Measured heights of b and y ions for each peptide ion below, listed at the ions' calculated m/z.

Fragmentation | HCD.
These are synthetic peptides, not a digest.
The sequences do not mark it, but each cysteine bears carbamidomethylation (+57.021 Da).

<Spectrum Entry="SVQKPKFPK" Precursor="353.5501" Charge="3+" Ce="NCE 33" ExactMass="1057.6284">
<m_z>147.113 187.108 244.166 308.694 372.742 391.234 436.771 486.305 519.329 616.382 744.477</m_z>
<rel>43 17 100 9 4 51 3 2 10 88 10</rel>
<assignment>"y1" "b2" "y2" "y5(2+)" "y6(2+)" "y3" "y7(2+)" "y8(2+)" "y4" "y5" "y6"</assignment>
</Spectrum>

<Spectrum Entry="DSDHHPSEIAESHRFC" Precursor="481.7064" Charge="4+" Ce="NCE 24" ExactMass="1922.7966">
<m_z>179.048 203.066 296.609 310.142 326.117 353.658 388.652 418.179 444.872 453.698 455.152 490.558 509.715 510.240 533.570 536.244 545.233 574.586 574.761 582.592 592.211 603.597 609.755 618.277 619.277 653.271 666.804 706.309 735.333 835.352 905.338 906.389</m_z>
<rel>11 7 6 8 3 40 5 2 100 5 6 5 10 8 6 15 11 22 10 5 30 6 17 12 9 1 12 5 2 2 2 2</rel>
<assignment>"y1" "b2" "b5(2+)" "y4(2+)" "y2" "y5(2+)" "b7(2+)" "y6(2+)" "y11(3+)" "y7(2+)" "b4" "y12(3+)" "b9(2+)" "y8(2+)" "b14(3+)" "y13(3+)" "b10(2+)" "y14(3+)" "y9(2+)" "b15(3+)" "b5" "y15(3+)" "b11(2+)" "y10(2+)" "y4" "b12(2+)" "y11(2+)" "y5" "y12(2+)" "y6" "b8" "y7"</assignment>
</Spectrum>

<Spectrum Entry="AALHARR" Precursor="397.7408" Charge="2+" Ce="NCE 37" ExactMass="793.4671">
<m_z>143.081 175.119 270.162 326.704 362.222 393.224 402.257 464.262 539.316 620.363</m_z>
<rel>28 100 29 15 12 14 12 7 17 6</rel>
<assignment>"b2" "y1" "y4(2+)" "y5(2+)" "y6(2+)" "b4" "y3" "b5" "y4" "b6"</assignment>
</Spectrum>

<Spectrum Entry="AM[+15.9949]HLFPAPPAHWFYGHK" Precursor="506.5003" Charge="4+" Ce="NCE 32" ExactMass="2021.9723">
<m_z>147.113 219.080 235.115 284.172 308.649 326.166 341.193 356.139 357.176 392.694 413.873 419.206 441.221 469.223 469.903 487.735 504.257 507.248 523.254 571.780 616.291 620.307 651.319 651.325 655.825 704.352 784.381 837.404 974.463 976.475 1045.500 1142.553 1239.606</m_z>
<rel>9 1 1 3 3 1 4 13 12 4 8 1 6 19 3 8 6 27 4 31 34 100 7 7 5 3 7 8 4 1 3 7 1</rel>
<assignment>"y1" "b2" "b4(2+)" "y2" "b5(2+)" "y5(2+)" "y3" "b3" "b6(2+)" "b7(2+)" "y10(3+)" "y6(2+)" "b8(2+)" "b4" "y12(3+)" "y7(2+)" "y4" "b13(3+)" "y8(2+)" "y9(2+)" "b5" "y10(2+)" "y16(3+)" "y5" "y11(2+)" "y12(2+)" "b7" "y6" "y7" "y16(2+)" "y8" "y9" "y10"</assignment>
</Spectrum>

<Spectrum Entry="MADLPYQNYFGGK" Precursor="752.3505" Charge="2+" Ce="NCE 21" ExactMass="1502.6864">
<m_z>147.113 203.085 204.134 261.156 318.112 408.224 431.196 528.249 537.256 571.287 593.798 651.312 685.330 686.830 691.312 813.389 819.371 933.413 976.452 1073.505 1096.477 1186.589 1243.545 1300.567 1301.616 1372.653</m_z>
<rel>1 6 1 5 44 3 28 2 20 2 8 3 4 2 1 4 2 1 6 100 2 5 1 1 6 1</rel>
<assignment>"y1" "b2" "y2" "y3" "b3" "y4" "b4" "b5" "y9(2+)" "y5" "y10(2+)" "y11(2+)" "y6" "y12(2+)" "b6" "y7" "b7" "b8" "y8" "y9" "b9" "y10" "b10" "b11" "y11" "y12"</assignment>
</Spectrum>

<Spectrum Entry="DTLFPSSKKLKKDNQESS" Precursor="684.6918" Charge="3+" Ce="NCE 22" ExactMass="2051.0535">
<m_z>106.050 193.082 217.082 330.166 477.234 739.894 744.925 788.420 807.348 861.955 865.975 918.497 930.497</m_z>
<rel>1 4 13 18 9 2 2 100 1 46 4 21 7</rel>
<assignment>"y1" "y2" "b2" "b3" "b4" "y13(2+)" "b13(2+)" "y14(2+)" "y7" "y15(2+)" "b15(2+)" "y16(2+)" "b16(2+)"</assignment>
</Spectrum>

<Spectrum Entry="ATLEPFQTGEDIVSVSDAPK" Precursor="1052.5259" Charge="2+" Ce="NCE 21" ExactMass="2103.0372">
<m_z>147.113 173.092 244.166 286.176 315.203 415.219 430.230 512.271 517.262 616.330 659.330 659.340 703.362 723.360 787.398 796.894 802.430 845.420 888.446 909.941 915.515 945.468 966.483 1017.007 1030.542 1074.510 1159.584 1189.537 1216.606 1302.621 1317.653 1401.690 1445.712 1488.722 1587.790 1592.780 1674.822 1689.833 1789.849 1818.876 1860.886</m_z>
<rel>1 1 7 3 5 20 2 1 14 2 3 3 12 1 8 1 5 100 7 14 2 1 7 1 5 2 2 1 13 2 12 4 4 1 2 1 1 20 1 1 1</rel>
<assignment>"y1" "b2" "y2" "b3" "y3" "b4" "y4" "b5" "y5" "y6" "y13(2+)" "b6" "y7" "y14(2+)" "b7" "y15(2+)" "y8" "y16(2+)" "b8" "y17(2+)" "y9" "b9" "y18(2+)" "y19(2+)" "y10" "b10" "y11" "b11" "y12" "b12" "y13" "b13" "y14" "b14" "b15" "y15" "b16" "y16" "b17" "y17" "b18"</assignment>
</Spectrum>